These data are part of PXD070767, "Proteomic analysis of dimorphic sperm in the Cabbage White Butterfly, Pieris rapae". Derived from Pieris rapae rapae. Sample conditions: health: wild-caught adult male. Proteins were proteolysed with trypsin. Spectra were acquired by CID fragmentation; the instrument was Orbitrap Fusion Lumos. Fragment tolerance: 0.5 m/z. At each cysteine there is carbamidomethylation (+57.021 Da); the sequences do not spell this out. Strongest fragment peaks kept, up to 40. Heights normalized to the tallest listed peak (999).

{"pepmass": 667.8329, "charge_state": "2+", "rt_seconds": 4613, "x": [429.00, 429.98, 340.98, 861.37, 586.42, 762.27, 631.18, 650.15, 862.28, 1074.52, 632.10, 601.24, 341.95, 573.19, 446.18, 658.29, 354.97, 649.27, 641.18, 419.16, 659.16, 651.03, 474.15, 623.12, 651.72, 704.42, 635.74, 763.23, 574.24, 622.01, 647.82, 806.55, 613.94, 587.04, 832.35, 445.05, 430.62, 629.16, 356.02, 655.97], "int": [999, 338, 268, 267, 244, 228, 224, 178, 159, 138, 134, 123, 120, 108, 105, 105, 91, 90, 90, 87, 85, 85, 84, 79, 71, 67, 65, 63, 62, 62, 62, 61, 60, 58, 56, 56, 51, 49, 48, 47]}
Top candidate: YPGGVVMPDIMR
Confidence in the match: confident, 99%
Modified residues: none | Elemental formula: C59H95N15O16S2 | Calculated mass: 1333.6523 Da | Error: -0.8 ppm | Backbone bonds with an ion: 6 of 11 | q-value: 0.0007 | Observed mass: 1333.651 Da | Stretches of unproven order: G3-V5, P8-D9, I10-R12
Peak identities: y3 (419.16); a5 (446.18); b5 (474.15); b6 (573.19); y11^2 (586.42); y5 (631.18); b7 (704.42); y6 (762.27); y6 M+1 (763.23); y7 (861.37); y7 M+1 (862.28); y10 (1074.52)